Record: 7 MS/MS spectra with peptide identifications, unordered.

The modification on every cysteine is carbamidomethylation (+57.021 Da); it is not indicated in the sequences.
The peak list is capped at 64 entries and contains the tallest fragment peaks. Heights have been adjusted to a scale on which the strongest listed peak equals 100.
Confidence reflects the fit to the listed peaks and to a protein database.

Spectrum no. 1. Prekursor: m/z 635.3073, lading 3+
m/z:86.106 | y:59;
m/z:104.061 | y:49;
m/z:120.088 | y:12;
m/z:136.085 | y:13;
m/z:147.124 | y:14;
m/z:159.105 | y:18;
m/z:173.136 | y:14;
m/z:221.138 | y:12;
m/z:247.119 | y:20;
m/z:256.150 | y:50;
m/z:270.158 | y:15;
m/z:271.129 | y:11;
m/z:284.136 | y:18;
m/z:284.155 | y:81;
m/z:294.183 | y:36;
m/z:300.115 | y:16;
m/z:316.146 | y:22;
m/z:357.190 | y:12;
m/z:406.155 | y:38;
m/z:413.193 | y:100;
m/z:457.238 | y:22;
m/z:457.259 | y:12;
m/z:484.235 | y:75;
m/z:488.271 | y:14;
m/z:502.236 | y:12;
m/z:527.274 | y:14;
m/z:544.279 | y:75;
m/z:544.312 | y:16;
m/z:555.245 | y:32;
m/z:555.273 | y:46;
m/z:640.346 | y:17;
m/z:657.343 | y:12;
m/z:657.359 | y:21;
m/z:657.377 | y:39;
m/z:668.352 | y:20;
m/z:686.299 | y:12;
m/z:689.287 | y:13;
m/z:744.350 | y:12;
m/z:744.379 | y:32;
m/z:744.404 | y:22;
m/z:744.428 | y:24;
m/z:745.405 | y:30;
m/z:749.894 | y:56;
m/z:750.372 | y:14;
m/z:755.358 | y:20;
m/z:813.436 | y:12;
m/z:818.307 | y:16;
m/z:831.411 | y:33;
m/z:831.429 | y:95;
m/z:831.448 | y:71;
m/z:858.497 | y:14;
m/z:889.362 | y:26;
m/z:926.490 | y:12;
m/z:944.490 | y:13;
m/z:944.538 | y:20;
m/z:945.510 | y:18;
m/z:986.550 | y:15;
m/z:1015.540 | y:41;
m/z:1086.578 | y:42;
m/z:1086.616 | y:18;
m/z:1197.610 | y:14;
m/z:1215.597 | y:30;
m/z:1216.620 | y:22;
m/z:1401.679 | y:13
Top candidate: [Gln->pyro-Glu]-QYMPWEAALSSLSYFK (firm)
Monoisotopic mass: 1902.8862 Da; Matched intensity: 30%; Protein: Aminopeptidase N (ANPEP, P15144); Location: 691-706; Order not shown by the fragments: Q1-M3, F15-K16
Labelled peaks: 294.183 -> y2, 457.238 -> y3, 544.279 -> y4, 640.346 -> y5-NH3, 657.359 -> y5, 689.287 -> b5, 744.404 -> y6, 749.894 -> y13²⁺, 818.307 -> b6, 831.429 -> y7, 889.362 -> b7, 926.490 -> y8-H2O, 944.490 -> y8, 1015.540 -> y9, 1086.578 -> y10, 1197.610 -> y11-H2O, 1401.679 -> y12

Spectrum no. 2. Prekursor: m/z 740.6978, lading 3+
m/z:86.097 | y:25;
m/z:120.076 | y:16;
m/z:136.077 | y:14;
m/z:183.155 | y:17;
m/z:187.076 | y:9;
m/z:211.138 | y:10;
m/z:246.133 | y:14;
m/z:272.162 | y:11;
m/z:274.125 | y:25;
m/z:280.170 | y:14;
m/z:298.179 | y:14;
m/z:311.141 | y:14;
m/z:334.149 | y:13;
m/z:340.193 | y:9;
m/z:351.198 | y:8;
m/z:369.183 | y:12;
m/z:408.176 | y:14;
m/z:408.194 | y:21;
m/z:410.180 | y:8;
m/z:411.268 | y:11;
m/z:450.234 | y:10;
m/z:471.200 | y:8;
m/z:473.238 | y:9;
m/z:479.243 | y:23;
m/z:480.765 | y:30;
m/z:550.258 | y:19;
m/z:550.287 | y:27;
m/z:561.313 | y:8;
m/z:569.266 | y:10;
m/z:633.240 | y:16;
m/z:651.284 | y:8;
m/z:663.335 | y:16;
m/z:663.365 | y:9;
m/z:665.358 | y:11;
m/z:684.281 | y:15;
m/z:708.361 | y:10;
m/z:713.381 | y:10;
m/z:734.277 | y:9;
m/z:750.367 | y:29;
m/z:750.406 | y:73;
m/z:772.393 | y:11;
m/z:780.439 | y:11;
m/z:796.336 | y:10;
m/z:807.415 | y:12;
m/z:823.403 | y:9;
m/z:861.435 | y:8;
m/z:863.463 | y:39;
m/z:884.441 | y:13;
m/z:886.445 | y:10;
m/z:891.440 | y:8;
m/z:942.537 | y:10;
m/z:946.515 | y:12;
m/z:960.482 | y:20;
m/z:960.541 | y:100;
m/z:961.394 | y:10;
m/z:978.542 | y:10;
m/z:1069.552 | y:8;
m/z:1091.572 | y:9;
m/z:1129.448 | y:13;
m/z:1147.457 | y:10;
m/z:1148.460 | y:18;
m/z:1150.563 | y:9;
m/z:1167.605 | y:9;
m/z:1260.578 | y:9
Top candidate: GQGTCFYFGELPLSLAACTK (good)
Monoisotopic mass: 2219.0391 Da; Matched intensity: 22%; Protein: Transient receptor potential cation channel subfamily V member 2 (TRPV2, Q9Y5S1); Location: 201-220; Order not shown by the fragments: G1-F8, G9-E10, L13-L15, C18-K20
Labelled peaks: 86.097 -> Imm-L/I, 136.077 -> Imm-Y, 272.162 -> internal-SLA, 298.179 -> internal-PLS, 408.194 -> y3, 480.765 -> y9²⁺, 550.258 -> y5, 633.240 -> b6-H2O, 863.463 -> y8, 961.394 -> b8, 1129.448 -> b10-H2O, 1147.457 -> b10

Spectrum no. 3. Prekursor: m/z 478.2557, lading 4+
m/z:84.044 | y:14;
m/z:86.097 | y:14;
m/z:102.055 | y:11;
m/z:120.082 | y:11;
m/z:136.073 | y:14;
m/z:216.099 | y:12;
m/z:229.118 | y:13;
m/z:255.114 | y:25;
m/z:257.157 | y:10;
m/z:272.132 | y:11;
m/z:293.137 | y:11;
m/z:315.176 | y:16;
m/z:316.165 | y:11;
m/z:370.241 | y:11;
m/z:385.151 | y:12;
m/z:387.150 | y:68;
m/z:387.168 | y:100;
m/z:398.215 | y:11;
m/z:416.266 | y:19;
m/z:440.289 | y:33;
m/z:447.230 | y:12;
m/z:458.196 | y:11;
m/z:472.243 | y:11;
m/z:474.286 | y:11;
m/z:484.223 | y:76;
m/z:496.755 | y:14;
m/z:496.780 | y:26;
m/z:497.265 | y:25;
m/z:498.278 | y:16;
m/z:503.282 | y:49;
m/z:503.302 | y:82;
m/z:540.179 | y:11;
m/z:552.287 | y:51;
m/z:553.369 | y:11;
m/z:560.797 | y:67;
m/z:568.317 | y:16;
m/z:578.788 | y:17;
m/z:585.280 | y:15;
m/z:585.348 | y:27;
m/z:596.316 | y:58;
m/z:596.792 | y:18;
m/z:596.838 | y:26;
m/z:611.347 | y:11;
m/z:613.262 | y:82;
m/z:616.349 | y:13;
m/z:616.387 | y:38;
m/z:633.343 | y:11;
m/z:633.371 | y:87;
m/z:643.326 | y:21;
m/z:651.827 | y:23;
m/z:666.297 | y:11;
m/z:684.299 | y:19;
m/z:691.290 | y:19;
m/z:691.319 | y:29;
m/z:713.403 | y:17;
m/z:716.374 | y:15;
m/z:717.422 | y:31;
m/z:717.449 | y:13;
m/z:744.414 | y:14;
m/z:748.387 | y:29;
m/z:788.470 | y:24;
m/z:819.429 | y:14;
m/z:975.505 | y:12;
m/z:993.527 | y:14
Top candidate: KLQSQYASSEATISQLR (firm)
Monoisotopic mass: 1908.9905 Da; Matched intensity: 20%; Protein: Early endosome antigen 1 (EEA1, Q15075); Location: 257-273; Order not shown by the fragments: K1-Q3, S4-Y6, S8-E10, Q15-R17
Labelled peaks: 84.044 -> Imm-E-H2O, 86.097 -> Imm-L/I, 102.055 -> Imm-E, 136.073 -> Imm-Y, 370.241 -> b3, 416.266 -> y3, 503.302 -> y4, 568.317 -> b5-NH3, 616.387 -> y5, 717.422 -> y6, 748.387 -> b6, 788.470 -> y7, 819.429 -> b7, 975.505 -> b9-H2O

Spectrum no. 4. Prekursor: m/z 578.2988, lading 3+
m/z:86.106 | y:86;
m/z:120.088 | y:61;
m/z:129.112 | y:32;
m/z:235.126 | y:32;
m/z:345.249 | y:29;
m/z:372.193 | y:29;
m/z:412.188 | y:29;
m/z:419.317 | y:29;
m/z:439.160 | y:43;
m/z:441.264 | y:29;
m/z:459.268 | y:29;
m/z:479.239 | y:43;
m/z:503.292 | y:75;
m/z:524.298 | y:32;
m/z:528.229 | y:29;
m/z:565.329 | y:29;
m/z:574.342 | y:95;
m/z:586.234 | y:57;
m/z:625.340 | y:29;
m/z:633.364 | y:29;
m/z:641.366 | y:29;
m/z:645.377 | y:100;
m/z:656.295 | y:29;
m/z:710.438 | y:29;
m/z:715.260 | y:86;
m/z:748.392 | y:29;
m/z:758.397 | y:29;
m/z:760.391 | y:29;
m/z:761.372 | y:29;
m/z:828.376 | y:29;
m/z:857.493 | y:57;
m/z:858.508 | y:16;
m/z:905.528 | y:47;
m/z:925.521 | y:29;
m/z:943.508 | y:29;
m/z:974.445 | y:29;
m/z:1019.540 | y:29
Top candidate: [Gln->pyro-Glu]-QDDPFELFIAATNIR (good)
Monoisotopic mass: 1731.8468 Da; Matched intensity: 29%; Protein: RNA cytidine acetyltransferase (NAT10, Q9H0A0); Location: 89-103; Order not shown by the fragments: Q1-E6, F8-I9, T12-R15
Labelled peaks: 503.292 -> y4, 565.329 -> y10-H2O²⁺, 574.342 -> y5, 645.377 -> y6, 715.260 -> b6, 905.528 -> y8

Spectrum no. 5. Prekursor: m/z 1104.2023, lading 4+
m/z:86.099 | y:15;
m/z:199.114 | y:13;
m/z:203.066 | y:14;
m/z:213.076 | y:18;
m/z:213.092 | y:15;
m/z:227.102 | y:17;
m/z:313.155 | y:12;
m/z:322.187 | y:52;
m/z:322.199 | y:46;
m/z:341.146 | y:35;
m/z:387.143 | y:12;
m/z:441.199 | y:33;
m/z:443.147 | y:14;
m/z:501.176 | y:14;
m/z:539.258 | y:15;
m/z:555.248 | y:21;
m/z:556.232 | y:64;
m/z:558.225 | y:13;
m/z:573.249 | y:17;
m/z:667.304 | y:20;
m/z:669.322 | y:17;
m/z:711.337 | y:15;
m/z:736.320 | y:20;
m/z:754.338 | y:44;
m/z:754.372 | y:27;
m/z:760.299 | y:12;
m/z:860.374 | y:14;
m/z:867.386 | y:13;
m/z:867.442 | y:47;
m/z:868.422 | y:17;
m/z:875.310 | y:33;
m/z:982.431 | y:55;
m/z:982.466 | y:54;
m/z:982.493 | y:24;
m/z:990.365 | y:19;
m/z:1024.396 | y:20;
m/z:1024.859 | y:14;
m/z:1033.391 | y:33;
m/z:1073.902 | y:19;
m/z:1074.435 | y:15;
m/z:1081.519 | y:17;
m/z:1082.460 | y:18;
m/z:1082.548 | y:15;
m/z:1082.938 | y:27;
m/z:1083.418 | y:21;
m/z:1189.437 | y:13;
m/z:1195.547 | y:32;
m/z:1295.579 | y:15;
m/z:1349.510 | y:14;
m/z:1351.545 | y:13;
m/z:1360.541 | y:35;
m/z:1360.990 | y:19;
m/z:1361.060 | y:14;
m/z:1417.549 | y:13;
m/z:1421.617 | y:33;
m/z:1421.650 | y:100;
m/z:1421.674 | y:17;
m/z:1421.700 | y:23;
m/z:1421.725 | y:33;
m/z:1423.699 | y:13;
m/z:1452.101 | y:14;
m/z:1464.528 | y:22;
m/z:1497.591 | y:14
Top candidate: DSDGDGRGDACKDDFDHDSVPDIDDICPENVDISETDFR (good)
Monoisotopic mass: 4412.7830 Da; Matched intensity: 43%; Protein: Thrombospondin-1 (THBS1, P07996); Location: 920-958; Order not shown by the fragments: D1-S2, D3-G8, A10-D13, F15-S19, V20-D25, I26-C27, P28-E29, D32-I33, E35-D37, F38-R39
Labelled peaks: 86.099 -> Imm-L/I, 203.066 -> b2, 322.187 -> y2, 341.146 -> internal-PEN, 441.199 -> internal-PDID, 501.176 -> internal-CPEN, 667.304 -> y5, 711.337 -> y12²⁺, 736.320 -> y6-H2O, 754.338 -> y6, 760.299 -> b8, 875.310 -> b9, 982.431 -> y8, 1024.859 -> b19-NH3²⁺, 1033.391 -> b19²⁺, 1073.902 -> b20-H2O²⁺, 1081.519 -> y9, 1195.547 -> y10, 1349.510 -> b13, 1360.541 -> b25²⁺, 1421.650 -> y12, 1464.528 -> b14

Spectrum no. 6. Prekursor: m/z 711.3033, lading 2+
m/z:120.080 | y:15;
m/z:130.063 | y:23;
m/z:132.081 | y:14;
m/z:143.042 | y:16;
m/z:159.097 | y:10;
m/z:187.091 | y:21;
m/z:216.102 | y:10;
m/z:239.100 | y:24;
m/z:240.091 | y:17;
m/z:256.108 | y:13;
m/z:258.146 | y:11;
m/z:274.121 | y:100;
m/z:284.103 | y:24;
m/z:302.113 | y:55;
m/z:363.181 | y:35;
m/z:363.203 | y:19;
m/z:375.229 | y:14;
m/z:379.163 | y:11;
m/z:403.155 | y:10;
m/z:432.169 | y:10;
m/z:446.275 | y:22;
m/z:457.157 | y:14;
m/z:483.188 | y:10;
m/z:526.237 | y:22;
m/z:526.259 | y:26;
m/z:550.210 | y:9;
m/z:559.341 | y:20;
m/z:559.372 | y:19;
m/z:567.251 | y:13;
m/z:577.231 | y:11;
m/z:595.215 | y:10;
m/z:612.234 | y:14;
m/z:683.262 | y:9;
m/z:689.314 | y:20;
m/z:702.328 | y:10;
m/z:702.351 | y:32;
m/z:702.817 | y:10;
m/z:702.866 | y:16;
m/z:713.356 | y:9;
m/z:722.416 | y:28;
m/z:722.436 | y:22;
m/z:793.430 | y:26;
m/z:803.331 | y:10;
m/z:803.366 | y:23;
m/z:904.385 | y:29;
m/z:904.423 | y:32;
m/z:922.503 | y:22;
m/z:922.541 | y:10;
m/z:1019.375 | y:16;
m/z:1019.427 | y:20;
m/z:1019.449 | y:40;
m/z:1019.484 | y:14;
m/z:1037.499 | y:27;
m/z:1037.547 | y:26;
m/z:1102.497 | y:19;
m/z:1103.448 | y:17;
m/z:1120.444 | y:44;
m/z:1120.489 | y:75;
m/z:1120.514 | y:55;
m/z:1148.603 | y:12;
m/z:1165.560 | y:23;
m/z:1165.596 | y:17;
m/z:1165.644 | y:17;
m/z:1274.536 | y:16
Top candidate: DWTDTNYYSEK (good)
Monoisotopic mass: 1420.5783 Da; Matched intensity: 32%; Protein: Tetraspanin-6 (TSPAN6, O43657); Location: 161-171; Order not shown by the fragments: D1-W2, D4-T5, S9-K11
Labelled peaks: 258.146 -> y2-H2O, 274.121 -> a2, 284.103 -> b2-H2O, 302.113 -> b2, 363.181 -> y3, 379.163 -> internal-TNY, 403.155 -> b3, 432.169 -> internal-TDTN, 526.259 -> y4, 689.314 -> y5, 803.366 -> y6, 1019.427 -> y8, 1103.448 -> y9-NH3, 1120.489 -> y9

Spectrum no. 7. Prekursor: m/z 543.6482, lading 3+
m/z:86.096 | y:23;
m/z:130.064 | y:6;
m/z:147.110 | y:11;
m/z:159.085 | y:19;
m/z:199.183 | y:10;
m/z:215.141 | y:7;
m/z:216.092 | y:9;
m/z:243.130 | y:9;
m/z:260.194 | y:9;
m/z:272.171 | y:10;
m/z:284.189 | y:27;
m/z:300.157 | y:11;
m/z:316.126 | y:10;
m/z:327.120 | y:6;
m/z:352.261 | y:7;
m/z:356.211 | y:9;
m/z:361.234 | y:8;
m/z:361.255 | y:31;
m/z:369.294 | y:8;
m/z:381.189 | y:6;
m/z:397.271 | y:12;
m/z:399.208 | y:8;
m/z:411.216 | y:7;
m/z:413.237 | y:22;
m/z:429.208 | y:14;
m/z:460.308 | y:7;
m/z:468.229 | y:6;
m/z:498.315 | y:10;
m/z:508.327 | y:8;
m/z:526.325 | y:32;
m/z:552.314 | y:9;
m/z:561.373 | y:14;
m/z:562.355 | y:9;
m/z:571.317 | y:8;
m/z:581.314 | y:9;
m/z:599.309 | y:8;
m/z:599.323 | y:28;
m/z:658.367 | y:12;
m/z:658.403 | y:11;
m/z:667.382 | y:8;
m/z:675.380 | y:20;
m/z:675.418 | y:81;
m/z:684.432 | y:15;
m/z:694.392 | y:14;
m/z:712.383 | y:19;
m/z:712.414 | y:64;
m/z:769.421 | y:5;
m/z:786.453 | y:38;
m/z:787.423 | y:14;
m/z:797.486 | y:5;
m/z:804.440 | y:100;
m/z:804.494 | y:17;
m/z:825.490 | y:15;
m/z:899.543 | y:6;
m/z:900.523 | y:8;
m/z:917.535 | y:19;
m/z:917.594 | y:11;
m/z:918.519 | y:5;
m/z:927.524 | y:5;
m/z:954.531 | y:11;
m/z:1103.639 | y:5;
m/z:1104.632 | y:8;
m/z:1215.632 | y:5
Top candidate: LGLIEWLENTVTLK (good)
Monoisotopic mass: 1627.9185 Da; Matched intensity: 35%; Protein: DNA-dependent protein kinase catalytic subunit (PRKDC, P78527); Location: 3800-3813; Order not shown by the fragments: L1-E5, N9-T10, V11-T12, L13-K14
Labelled peaks: 86.096 -> Imm-L/I, 260.194 -> y2, 460.308 -> y4, 526.325 -> b5, 552.314 -> y9²⁺, 658.367 -> y6-NH3, 694.392 -> b6-H2O, 712.414 -> b6, 787.423 -> y7-NH3, 804.440 -> y7, 825.490 -> b7, 917.535 -> y8, 954.531 -> b8, 1215.632 -> y10-NH3

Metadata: The analysed material came from Homo sapiens. Human dermal fibroblast proteome digested, analysed without prefractionation on a two-meter-long monolithic silica C18 capillary column coupled to a TripleTOF 5600; searched with ProteinPilot, X!Tandem and Comet at 1% FDR. Digestion of the proteins employed trypsin. Source instrument: TripleTOF 5600.